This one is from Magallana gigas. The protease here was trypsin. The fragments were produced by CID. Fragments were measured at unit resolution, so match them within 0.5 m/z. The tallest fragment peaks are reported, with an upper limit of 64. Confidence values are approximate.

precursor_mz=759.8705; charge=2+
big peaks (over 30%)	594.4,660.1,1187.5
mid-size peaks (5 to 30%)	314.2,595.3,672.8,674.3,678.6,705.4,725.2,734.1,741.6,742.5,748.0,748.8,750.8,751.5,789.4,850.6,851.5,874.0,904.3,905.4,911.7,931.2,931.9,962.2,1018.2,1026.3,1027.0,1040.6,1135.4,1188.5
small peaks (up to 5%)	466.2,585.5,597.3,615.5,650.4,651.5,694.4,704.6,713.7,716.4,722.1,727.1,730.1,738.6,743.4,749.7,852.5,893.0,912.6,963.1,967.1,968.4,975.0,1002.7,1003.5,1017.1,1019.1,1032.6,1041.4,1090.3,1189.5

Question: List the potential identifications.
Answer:
* LSMPSVDDGEDLLK (very high)

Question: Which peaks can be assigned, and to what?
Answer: 674.3 is y6, 789.4 is y7 +D, 904.3 is y8 +D, 1187.5 is y11 +PSV, 594.4 is y11++, 660.1 is y12++ +M, 615.5 is b6, 314.2 is b3-H2O, 597.3 is b6-H2O, 750.8 is precursor-H2O++, 905.4 is y8 iso1, 1188.5 is y11 iso1

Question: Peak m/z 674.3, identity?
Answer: m/z 674.3 is assigned as y6, that is, the last 6 residues (GEDLLK), charge 1+.

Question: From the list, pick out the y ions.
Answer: y6, y7, y8, y11 and y12.

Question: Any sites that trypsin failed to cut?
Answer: None.